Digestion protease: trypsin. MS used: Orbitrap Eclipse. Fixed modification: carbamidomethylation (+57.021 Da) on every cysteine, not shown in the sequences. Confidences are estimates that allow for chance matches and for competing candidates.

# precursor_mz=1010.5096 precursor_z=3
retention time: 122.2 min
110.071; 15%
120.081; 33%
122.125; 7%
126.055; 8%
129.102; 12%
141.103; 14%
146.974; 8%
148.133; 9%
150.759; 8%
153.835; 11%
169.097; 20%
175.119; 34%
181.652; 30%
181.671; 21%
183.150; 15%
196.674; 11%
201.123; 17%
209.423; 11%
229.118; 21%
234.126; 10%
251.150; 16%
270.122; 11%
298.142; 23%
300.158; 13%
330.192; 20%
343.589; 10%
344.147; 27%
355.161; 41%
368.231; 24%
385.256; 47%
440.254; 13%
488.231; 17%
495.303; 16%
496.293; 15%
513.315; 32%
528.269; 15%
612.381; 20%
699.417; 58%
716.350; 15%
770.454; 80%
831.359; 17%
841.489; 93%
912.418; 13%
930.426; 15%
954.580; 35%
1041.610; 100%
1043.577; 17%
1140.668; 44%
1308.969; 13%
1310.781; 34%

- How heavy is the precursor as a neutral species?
  3028.507 Da, the result of (m/z minus 1.00728) times 3.

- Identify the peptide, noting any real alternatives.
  {"VEDLAGMDVFQGCPAEGLVSLAASVQPLR": "99%"}

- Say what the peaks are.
  F immonium at 120.081, internal PA-28 at 141.103, internal PA at 169.097, y1 at 175.119, a2 at 201.123, b2 at 229.118, internal PAE at 298.142, internal DLA at 300.158, b3 at 344.147, internal PAEG at 355.161, y3-17 at 368.231, y3 at 385.256, y4-18 at 495.303, y4-17 at 496.293, y4 at 513.315, b5 at 528.269, y5 at 612.381, y6 at 699.417, y7 at 770.454, b8 at 831.359, y8 at 841.489, b9-18 at 912.418, b9 at 930.426, y9 at 954.580, y10 at 1041.610, y11 at 1140.668, y13 at 1310.781

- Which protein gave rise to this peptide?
  Acetyltransferase Pat (Rv0998, O05581), residues 12 to 40.

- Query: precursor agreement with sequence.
  Calculated m/z 1010.5072 implies an error of +2.4 ppm.